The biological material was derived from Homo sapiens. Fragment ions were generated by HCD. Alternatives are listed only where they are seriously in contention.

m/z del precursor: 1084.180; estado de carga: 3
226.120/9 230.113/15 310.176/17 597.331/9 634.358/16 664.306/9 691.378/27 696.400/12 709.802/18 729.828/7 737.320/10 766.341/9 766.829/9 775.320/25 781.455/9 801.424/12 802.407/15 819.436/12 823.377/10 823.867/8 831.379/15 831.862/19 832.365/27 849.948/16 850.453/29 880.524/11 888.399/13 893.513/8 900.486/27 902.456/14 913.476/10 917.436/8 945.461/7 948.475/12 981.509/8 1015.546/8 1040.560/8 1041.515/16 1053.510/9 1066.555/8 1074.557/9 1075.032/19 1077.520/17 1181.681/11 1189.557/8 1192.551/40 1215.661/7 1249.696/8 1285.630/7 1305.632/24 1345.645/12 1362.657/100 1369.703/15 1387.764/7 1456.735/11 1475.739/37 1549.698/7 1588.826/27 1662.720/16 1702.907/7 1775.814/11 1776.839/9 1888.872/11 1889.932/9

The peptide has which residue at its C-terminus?
The residue is lysine (K).

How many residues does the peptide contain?
The peptide has 28 residues.

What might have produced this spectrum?
TQNAEMRPLGC(cam)C(cam)MILIGIDEEQGPQVYK
Est. probability: 99%

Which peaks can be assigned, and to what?
1362.657 is y(12), 1192.551 is y(10), 1475.739 is y(13), 832.365 is b(14)^2 M+1, 691.378 is y(6), 1588.826 is y(14), 775.320 is b(13)^2, 1305.632 is y(11), 831.862 is b(14)^2, 709.802 is b(12)^2, 1077.520 is y(9), 310.176 is y(2), 1662.720 is b(14), 634.358 is y(5), 1041.515 is b(9), 802.407 is y(7)-NH3, 831.379 is b(7), 230.113 is b(2), 888.399 is b(15)^2, 948.475 is y(8), 819.436 is y(7), 1775.814 is b(15), 1888.872 is b(16), 226.120 is int. PQ